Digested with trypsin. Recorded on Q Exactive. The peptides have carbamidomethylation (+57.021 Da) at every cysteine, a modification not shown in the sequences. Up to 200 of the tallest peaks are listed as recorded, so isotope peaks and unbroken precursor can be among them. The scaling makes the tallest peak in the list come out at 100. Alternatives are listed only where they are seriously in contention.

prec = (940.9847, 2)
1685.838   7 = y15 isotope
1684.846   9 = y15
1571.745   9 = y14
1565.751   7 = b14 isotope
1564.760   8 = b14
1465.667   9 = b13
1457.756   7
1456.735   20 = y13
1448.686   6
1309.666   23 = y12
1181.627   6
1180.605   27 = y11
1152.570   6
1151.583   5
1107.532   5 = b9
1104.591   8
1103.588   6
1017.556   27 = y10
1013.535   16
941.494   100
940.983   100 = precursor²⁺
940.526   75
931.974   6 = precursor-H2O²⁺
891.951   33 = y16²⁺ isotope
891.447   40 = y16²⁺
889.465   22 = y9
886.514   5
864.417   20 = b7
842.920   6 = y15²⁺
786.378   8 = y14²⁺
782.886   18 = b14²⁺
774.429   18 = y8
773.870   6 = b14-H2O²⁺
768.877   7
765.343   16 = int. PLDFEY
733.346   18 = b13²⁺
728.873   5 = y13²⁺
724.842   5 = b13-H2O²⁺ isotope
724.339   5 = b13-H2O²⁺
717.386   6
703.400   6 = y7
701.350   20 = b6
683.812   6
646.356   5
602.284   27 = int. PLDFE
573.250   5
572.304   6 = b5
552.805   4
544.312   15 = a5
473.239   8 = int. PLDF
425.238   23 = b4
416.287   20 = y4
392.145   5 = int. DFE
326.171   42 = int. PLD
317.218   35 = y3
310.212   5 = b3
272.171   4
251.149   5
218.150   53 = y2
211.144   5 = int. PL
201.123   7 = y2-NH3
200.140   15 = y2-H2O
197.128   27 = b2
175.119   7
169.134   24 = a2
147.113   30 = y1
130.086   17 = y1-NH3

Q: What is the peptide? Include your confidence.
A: VPLDFEYKDAGTEVVAK (99%)

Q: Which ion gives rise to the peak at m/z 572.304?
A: The ion observed at m/z 572.304 is b5. It represents the first 5 residues (VPLDF), charge 1+.